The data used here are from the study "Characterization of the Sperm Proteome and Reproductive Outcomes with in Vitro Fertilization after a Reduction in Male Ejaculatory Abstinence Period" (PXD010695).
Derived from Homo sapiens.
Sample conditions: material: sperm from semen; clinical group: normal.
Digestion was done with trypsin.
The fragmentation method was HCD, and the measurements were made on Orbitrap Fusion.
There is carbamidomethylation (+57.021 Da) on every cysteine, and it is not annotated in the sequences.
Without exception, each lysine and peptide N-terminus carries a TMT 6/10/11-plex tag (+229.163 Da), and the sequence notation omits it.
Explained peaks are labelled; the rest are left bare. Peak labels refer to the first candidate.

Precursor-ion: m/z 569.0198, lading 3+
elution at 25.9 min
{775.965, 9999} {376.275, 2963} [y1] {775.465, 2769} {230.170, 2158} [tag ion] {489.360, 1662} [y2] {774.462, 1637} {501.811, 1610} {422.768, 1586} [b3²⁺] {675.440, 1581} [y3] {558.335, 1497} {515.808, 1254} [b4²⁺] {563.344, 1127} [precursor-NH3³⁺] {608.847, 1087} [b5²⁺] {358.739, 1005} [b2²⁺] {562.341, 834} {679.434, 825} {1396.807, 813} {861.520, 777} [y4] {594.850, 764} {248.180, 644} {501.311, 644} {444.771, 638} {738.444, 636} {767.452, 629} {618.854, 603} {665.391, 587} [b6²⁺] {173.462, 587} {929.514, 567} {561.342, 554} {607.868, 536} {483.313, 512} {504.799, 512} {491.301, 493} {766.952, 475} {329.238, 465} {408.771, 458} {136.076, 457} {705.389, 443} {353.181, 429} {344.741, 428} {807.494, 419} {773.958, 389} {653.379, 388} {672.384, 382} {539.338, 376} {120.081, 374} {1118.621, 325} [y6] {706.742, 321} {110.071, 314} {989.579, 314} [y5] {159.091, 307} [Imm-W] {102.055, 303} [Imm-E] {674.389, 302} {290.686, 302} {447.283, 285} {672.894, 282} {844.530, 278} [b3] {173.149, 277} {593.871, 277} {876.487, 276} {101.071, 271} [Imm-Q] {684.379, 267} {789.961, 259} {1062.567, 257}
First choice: KEQWWLK
Conf.: firm, 99%
Elemental formula: C74[13C]12H132N15[15N]3O17; Theoretical neutral mass: 1704.0331 Da; Intensity explained: 32%; Backbone bonds with an ion: 6 of 6; Cleavage: one end was not made by the enzyme